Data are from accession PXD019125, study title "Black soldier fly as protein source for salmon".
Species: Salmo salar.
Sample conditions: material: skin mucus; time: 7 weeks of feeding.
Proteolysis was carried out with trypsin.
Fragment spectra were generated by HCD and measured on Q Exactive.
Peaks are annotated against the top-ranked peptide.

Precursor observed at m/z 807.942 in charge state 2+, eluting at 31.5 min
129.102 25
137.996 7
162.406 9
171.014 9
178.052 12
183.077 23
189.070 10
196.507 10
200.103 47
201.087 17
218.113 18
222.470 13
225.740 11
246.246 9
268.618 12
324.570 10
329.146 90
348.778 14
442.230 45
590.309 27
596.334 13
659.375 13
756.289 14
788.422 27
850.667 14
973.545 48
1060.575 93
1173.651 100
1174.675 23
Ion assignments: 659.375 = y6+, 788.422 = y7+ +E, 973.545 = y9+ +GK, 1060.575 = y10+ +S, 1173.651 = y11+ +I, 201.087 = b2+ +[Acetyl]-SA, 329.146 = b3+ +Q, 442.230 = b4+ +I, 183.077 = b2-H2O+, 200.103 = int(AQ)
Top hit: [Acetyl]-SAQIISGKEVSAQVR 99%
Formula: C68H119N21O24
Theoretical neutral mass: 1613.8737 Da
Bond coverage: 7 of 14
Protein match: C-1-tetrahydrofolate synthase, cytoplasmic (mthfd1b, A0A1S3NV40)
Position in protein: 2-16
Protein's organism: Salmo salar
Neutral mass: 1613.869 Da
Order not fixed by the main ion series: S1-A2, G7-K8, V10-R15